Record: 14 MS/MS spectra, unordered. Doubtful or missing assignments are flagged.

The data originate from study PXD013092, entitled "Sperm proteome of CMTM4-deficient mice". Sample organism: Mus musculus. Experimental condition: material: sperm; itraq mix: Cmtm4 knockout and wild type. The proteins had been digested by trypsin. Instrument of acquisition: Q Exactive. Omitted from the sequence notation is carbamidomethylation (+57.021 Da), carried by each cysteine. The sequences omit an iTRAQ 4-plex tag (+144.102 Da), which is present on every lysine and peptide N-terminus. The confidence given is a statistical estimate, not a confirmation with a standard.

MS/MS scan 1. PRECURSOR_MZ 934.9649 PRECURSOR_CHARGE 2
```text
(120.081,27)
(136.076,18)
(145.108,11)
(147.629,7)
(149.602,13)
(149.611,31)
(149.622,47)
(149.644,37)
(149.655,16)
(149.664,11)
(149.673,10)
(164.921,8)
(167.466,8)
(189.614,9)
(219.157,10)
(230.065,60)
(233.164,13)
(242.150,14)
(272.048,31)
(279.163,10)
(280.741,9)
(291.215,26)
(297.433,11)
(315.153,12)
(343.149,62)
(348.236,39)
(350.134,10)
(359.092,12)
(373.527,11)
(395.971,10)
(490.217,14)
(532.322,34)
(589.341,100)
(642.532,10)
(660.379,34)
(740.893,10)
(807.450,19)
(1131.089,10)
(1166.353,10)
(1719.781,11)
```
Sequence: unidentified

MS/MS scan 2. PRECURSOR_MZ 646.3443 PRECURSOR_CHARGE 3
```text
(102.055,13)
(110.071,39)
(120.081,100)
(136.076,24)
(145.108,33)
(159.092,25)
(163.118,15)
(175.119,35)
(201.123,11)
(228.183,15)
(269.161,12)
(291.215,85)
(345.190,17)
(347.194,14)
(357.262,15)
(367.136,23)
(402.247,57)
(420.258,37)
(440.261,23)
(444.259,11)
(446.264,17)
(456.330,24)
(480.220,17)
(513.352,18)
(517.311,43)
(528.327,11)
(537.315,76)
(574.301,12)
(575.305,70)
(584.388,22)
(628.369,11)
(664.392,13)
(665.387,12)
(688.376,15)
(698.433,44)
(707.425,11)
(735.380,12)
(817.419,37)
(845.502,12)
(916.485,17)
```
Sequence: VGTVGYM[Oxidation]APEVVRNER
Match confidence: doubtful
Fragment matches:
mz,ion
102.055,Imm-E
136.076,Imm-Y
145.108,whole tag
175.119,y(1)
402.247,b(3)
574.301,y(4)
817.419,b(14)²⁺

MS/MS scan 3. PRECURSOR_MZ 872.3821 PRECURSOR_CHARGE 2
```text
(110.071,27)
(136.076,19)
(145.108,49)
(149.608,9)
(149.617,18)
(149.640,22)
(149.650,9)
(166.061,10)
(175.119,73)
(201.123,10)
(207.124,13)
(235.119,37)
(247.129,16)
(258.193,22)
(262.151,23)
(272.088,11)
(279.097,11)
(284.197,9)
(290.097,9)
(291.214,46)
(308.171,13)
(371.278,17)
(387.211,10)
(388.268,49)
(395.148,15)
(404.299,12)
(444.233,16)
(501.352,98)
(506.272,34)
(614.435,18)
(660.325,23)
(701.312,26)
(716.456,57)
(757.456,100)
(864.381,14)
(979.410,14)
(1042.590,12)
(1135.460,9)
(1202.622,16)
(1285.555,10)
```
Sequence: no peptide assigned

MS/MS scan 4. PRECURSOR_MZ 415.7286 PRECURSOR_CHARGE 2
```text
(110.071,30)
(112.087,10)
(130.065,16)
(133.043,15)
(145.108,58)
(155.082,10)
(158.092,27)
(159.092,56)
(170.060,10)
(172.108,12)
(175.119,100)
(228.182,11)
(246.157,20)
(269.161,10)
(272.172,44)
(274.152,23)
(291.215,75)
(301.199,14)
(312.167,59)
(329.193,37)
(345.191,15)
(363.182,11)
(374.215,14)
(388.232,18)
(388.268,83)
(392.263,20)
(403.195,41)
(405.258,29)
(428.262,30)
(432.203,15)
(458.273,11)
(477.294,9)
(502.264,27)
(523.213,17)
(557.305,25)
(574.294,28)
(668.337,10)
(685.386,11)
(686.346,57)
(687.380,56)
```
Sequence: no peptide assigned

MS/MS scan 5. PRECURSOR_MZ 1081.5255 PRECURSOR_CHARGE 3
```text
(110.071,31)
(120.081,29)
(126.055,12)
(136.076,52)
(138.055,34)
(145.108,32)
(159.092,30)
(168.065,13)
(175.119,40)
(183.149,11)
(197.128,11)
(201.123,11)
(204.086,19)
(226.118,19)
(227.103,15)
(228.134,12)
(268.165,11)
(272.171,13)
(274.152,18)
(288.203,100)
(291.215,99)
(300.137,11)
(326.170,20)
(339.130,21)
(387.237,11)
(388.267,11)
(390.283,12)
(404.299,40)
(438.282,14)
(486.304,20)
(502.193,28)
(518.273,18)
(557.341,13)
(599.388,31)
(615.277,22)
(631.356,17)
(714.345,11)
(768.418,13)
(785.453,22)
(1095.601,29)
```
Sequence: unidentified

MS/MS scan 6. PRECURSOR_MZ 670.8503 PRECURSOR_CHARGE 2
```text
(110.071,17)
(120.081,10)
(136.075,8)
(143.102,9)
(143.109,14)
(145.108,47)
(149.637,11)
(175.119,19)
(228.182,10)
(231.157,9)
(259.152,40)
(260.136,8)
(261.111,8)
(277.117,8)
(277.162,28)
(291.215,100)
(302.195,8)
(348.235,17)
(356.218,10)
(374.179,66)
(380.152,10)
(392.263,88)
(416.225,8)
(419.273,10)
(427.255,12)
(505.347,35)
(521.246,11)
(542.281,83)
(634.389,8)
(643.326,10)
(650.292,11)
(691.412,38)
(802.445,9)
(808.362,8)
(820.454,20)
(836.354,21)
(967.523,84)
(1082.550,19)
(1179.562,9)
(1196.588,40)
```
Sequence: unidentified

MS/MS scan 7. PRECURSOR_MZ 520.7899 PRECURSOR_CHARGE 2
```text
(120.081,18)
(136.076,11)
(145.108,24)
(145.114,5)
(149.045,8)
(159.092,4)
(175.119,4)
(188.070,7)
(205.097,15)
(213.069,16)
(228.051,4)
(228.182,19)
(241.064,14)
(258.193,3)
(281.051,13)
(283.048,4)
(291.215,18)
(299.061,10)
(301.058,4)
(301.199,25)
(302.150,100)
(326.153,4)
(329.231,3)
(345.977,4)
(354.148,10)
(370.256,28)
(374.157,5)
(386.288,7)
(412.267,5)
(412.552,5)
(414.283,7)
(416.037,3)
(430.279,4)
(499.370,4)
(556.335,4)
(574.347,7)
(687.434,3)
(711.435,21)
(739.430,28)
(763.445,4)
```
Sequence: unassigned

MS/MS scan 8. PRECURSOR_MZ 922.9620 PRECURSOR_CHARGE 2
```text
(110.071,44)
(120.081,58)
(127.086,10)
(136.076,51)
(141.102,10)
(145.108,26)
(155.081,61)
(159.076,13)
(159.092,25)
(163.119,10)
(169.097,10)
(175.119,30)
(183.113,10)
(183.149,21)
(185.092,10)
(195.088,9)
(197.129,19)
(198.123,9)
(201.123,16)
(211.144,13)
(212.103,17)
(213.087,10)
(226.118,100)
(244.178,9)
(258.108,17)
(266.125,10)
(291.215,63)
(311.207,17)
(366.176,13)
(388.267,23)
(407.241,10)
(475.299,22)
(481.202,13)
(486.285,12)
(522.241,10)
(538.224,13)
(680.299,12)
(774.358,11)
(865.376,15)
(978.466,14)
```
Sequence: no peptide assigned

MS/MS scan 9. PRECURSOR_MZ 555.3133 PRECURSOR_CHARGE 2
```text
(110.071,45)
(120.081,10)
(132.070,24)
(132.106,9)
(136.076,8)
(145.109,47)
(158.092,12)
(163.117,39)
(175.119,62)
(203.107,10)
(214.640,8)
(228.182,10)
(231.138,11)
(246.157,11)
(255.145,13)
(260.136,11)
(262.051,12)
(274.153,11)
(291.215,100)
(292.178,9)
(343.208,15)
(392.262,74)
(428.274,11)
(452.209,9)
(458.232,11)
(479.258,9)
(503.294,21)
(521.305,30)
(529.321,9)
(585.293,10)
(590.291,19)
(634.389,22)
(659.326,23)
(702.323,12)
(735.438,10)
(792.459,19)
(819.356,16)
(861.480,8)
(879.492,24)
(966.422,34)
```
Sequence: no peptide assigned

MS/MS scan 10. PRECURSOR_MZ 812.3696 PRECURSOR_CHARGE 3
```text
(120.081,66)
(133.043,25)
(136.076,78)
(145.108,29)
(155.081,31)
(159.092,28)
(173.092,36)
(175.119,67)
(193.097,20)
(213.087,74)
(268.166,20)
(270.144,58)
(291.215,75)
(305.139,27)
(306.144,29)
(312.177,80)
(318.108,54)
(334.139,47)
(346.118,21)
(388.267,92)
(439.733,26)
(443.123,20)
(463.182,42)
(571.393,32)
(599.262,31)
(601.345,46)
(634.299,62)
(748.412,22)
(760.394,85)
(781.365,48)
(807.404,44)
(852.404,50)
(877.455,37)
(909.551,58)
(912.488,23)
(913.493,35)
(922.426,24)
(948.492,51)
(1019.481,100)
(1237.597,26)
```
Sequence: no reliable match

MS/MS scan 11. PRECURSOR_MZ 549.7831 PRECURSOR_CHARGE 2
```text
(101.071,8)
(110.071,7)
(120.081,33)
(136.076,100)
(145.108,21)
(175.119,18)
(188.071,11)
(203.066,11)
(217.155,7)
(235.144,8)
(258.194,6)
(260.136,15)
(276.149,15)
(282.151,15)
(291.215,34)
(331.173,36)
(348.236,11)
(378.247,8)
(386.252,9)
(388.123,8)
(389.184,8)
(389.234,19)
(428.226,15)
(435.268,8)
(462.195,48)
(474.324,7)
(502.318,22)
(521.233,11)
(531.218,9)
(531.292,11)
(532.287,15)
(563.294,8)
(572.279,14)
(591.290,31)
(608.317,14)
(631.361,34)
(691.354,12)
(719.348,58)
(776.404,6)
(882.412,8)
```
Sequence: ADPYQYVV
Match confidence: leaning
Fragment matches:
mz,ion
101.071,Imm-Q
136.076,Imm-Y
145.108,whole tag
217.155,y(2)
331.173,b(2)
389.184,internal-PYQ
428.226,b(3)
563.294,a(4)
591.290,b(4)
691.354,a(5)
719.348,b(5)
882.412,b(6)

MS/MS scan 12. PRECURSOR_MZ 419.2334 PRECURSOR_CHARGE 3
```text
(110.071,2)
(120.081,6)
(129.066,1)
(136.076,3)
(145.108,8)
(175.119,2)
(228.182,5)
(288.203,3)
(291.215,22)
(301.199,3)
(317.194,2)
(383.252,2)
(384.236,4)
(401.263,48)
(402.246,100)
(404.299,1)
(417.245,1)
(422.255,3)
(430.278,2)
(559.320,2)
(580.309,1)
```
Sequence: ATIEQFMK
Match confidence: leaning
Fragment matches:
mz,ion
120.081,Imm-F
145.108,whole tag
291.215,y(1)
317.194,b(2)
422.255,y(2)
430.278,b(3)
559.320,b(4)

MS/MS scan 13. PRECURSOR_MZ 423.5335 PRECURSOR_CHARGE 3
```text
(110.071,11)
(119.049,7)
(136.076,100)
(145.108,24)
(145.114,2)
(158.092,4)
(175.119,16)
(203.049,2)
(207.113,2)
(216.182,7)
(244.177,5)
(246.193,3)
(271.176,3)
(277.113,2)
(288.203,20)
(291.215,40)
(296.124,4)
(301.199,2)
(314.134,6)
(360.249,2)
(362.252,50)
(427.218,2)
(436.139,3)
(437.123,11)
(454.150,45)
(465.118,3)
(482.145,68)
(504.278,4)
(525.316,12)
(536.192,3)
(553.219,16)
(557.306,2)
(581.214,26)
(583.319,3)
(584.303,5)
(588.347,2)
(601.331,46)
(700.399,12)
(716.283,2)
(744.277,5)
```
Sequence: no peptide assigned

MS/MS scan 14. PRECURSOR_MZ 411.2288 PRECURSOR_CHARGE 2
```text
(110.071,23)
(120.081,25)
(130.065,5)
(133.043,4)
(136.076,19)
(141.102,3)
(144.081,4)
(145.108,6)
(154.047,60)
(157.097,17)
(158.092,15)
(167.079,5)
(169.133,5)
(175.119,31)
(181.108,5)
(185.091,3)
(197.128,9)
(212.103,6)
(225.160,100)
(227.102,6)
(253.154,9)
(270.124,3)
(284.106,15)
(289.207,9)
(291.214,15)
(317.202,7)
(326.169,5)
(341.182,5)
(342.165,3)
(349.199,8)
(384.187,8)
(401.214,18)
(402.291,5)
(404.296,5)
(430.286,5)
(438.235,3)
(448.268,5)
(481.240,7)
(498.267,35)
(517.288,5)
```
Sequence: unknown